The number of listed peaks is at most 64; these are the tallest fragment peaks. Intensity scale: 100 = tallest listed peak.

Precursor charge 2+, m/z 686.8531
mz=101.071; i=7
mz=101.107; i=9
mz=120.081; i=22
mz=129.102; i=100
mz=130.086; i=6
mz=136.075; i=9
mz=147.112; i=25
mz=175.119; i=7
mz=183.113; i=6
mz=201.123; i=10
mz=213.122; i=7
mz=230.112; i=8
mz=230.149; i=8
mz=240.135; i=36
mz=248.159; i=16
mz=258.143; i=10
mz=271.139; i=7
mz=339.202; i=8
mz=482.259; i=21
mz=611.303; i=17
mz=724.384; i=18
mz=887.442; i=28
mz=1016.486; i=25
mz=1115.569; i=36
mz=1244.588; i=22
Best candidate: KEVEYLESFTK [very high]
Modifications: none; Formula: C63H97N13O21; Error: -0.4 ppm; Share of listed intensity explained: 81%; Bond coverage: 9 of 10; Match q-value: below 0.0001; Source protein: fructose-bisphosphatase (CHLRE_12g510650v5, A8IKQ0); Position in protein: 403-413; Taxon: Chlamydomonas reinhardtii; Order not fixed by the main ion series: S8-F9
Identified fragments: 129.102 y1-H2O; 240.135 b2-H2O; 887.442 y7; 147.112 y1; 1016.486 y8; 1244.588 y10; 120.081 immonium F; 482.259 y4; 724.384 y6; 611.303 y5; 248.159 y2; 258.143 b2; 101.107 a1; 136.075 immonium Y; 230.149 a2; 339.202 b3-H2O; 130.086 y1-NH3

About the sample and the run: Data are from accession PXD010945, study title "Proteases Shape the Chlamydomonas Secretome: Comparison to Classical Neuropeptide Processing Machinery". This sample is of Chlamydomonas reinhardtii origin. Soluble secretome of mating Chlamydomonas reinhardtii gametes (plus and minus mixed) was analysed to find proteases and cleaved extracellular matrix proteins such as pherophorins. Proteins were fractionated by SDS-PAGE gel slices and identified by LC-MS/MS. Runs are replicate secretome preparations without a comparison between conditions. Sample details: material: soluble secretome of mating gametes; extract: SDS-PAGE gel slice, tryptic digest. Proteolysis was carried out with trypsin. Spectra were acquired on Orbitrap Fusion.